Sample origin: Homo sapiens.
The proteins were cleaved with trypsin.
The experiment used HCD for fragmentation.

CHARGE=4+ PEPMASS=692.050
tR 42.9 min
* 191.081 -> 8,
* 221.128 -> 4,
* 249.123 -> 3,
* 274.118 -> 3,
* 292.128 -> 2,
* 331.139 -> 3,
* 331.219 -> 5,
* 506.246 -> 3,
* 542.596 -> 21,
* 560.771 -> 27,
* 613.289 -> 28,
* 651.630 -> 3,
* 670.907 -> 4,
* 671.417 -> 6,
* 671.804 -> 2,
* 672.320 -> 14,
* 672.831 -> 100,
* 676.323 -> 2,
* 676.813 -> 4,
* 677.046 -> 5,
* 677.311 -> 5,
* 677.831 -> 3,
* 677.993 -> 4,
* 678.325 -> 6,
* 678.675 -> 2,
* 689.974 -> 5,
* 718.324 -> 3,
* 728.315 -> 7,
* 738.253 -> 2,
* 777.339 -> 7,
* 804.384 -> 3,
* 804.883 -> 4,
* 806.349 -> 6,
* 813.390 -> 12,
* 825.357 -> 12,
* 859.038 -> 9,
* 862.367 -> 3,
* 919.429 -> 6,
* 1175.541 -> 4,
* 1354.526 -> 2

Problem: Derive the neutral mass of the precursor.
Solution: 2764.171 Da. Working: subtract the proton mass 1.00728 from the m/z, then multiply by 4.

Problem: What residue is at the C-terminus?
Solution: It is arginine (R).

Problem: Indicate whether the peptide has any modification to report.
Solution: Yes. Modification entry: carbamylation on the N-terminus.

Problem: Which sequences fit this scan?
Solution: (+43.01)-FTGSFDDDPDPHRDPYGEEVDRR
Match probability: 99%

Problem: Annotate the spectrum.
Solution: b1 191.081, b2-H2O 274.118, b2 292.128, b3-H2O 331.139, y2 331.219, internal-DPHR 506.246, y13+++ 542.596, y9++ 560.771, y15+++ 613.289, y16+++ 651.630, y17+++ 689.974, internal-PDPHRD 718.324, y18+++ 728.315, y19+++ 777.339, y13-H2O++ 804.384, y13-NH3++ 804.883, y20+++ 806.349, y13++ 813.390, y21+++ 825.357, y22+++ 859.038, y15++ 919.429

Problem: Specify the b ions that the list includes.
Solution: b1 and b2.